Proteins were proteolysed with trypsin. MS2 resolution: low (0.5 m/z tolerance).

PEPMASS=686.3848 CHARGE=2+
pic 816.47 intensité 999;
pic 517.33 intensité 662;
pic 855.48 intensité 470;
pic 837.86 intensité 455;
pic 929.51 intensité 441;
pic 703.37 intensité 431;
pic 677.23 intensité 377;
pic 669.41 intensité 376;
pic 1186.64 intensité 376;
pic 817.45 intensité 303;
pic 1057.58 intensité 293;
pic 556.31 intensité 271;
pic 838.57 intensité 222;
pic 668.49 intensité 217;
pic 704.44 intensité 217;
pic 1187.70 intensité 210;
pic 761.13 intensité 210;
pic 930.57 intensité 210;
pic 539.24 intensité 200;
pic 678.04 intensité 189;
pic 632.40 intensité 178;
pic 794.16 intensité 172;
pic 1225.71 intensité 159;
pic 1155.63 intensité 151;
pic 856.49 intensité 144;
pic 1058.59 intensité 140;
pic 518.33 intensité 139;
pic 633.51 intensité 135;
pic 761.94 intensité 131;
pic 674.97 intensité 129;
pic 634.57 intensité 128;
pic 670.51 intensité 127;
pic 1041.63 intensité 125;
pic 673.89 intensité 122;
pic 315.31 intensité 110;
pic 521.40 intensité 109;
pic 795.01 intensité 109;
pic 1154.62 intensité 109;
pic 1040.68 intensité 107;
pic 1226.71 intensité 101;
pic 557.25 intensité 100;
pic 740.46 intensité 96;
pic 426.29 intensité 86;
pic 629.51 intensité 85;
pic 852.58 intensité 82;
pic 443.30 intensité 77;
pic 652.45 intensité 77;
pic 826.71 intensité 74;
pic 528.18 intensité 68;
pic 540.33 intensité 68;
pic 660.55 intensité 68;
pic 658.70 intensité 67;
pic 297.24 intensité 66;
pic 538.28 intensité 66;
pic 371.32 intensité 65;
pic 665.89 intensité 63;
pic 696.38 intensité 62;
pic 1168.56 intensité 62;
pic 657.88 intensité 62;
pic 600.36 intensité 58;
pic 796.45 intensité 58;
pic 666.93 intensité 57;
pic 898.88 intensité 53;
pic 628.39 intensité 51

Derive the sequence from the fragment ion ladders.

The 2+ precursor ion, m/z 686.3848, has neutral mass 1370.755 Da.

Stepping through the y ions from the C-terminus, beginning from water plus a proton (19.018):
y 517.33: +498.31 = residues left unassigned
y 632.40: +115.07 = D
y 703.37: +70.97 = A
y 816.47: +113.10 = L/I
y 929.51: +113.04 = L/I
y 1057.58: +128.07 = K/Q
y 1186.64: +129.06 = E
MH+ minus the last y ion: 185.12 = a gap that could be A + N, or G + K/Q

b series, read from the N-terminus, starting from a proton (1.007):
b 315.31: +314.30 = a gap that could be K/Q + W
b 443.30: +127.99 = K/Q
b 556.31: +113.01 = L/I
b 669.41: +113.10 = L/I
b 740.46: +71.05 = A
b 855.48: +115.02 = D
b 1041.63: +186.15 = W
b 1154.62: +112.99 = L/I
b 1225.71: +71.09 = A
Final b -> MH+ less water: 128.04 = K/Q

What the steps support is <185.12>E(K/Q)LLADWLA(K/Q); they leave the rest open. Read L as L or I.

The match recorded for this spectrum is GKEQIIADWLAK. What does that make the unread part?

185.12 Da is GK, whose residues add up to 185.116.
Peptide mass: 1370.756 Da (calculated).

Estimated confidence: confident
Peak labels:
  517.33 y4
  632.40 y5
  703.37 y6
  816.47 y7
  929.51 y8
  1057.58 y9
  1186.64 y10
  657.88 y11^2
  315.31 b3
  443.30 b4
  556.31 b5
  669.41 b6
  740.46 b7
  855.48 b8
  1041.63 b9
  521.40 b9^2
  1154.62 b10
  1225.71 b11
  1168.56 y10-H2O
  297.24 b3-H2O
  426.29 b4-NH3
  538.28 b5-H2O
  539.24 b5-NH3
  652.45 b6-NH3
  528.18 a5
  677.23 p-H2O^2
  518.33 y4 M+1
  540.33 b5-NH3 M+1
  557.25 b5 M+1
  670.51 b6 M+1
  704.44 y6 M+1
  817.45 y7 M+1
  856.49 b8 M+1
  930.57 y8 M+1
  1058.59 y9 M+1
  1187.70 y10 M+1
  1226.71 b11 M+1